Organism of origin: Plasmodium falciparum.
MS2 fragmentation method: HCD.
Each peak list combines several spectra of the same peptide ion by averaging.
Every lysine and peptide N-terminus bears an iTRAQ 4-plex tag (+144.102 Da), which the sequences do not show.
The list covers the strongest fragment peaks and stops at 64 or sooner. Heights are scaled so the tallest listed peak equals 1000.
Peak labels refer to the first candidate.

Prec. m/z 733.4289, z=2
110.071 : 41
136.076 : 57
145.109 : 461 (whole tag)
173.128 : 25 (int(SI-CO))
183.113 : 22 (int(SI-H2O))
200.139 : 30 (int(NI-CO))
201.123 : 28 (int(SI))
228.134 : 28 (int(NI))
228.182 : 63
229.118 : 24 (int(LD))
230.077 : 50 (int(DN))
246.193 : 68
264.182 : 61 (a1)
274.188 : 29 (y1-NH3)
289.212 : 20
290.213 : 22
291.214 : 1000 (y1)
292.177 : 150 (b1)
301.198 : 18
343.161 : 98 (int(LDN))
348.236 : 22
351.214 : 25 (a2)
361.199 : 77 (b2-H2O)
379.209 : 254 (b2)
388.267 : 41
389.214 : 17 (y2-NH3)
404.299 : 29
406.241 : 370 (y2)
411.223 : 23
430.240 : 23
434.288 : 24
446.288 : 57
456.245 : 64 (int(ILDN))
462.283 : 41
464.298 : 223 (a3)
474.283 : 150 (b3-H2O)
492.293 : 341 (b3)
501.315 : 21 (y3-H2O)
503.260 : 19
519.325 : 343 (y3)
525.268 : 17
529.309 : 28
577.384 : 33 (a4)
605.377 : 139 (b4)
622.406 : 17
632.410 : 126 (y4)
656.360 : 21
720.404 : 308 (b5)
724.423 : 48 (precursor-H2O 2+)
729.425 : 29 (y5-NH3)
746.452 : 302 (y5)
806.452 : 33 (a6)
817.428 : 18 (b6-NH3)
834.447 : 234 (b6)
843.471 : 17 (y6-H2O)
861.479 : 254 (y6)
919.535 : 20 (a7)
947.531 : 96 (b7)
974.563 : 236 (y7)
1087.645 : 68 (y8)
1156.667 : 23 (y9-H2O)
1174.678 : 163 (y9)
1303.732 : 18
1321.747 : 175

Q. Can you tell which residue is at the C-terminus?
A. Lysine (K)

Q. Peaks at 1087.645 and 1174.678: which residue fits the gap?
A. A gap of 87.033 fits serine (S), residue mass 87.032.

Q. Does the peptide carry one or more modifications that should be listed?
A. No, none to report.

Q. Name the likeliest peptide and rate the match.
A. FSILDNIIDK, 0.99

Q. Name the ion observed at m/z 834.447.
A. m/z 834.447 is assigned as b6, that is, the first 6 residues (FSILDN), charge 1+.

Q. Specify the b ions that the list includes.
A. b1, b2, b3, b4, b5, b6 and b7.